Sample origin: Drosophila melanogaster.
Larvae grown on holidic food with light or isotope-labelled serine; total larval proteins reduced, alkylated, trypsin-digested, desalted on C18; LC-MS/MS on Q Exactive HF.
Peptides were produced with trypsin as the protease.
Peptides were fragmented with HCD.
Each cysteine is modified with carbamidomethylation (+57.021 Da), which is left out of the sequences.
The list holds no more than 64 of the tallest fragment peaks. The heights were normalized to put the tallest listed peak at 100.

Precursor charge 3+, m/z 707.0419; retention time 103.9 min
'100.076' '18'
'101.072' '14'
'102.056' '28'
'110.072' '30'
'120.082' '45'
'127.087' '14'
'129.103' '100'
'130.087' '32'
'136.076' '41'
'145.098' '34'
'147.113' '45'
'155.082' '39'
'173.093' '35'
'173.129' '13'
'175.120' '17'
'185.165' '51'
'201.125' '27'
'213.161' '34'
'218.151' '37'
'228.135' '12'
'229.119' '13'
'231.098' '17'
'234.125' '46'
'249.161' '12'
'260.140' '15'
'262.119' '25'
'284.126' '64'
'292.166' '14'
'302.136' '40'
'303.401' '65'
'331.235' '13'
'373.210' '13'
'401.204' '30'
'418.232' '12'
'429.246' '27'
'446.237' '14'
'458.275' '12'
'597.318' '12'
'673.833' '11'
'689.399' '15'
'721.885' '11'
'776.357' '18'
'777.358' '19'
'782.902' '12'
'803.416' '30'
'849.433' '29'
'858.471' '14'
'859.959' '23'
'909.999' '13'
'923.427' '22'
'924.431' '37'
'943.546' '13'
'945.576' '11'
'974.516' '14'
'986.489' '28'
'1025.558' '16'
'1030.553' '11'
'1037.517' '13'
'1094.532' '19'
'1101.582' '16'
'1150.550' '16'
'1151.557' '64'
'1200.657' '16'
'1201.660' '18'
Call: ATEVIYKNTLHCWATIAK (confident, 99%)
Modified residues: only the fixed ones | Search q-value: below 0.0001 | Organism: Drosophila melanogaster
Peak identities: {"imm E": 102.056, "imm H": 110.072, "y1-H2O": 129.103, "y1-NH3": 130.087, "imm Y": 136.076, "a2": 145.098, "y1": 147.113, "b2-H2O": 155.082, "b2": 173.093, "y2-NH3": 201.125, "y2": 218.151, "b3-H2O": 284.126, "b3": 302.136, "y3": 331.235, "a4": 373.210, "b4": 401.204, "y6": 689.399, "y12++": 721.885, "y13++": 803.416, "y7": 849.433, "y14++": 859.959, "y8": 986.489}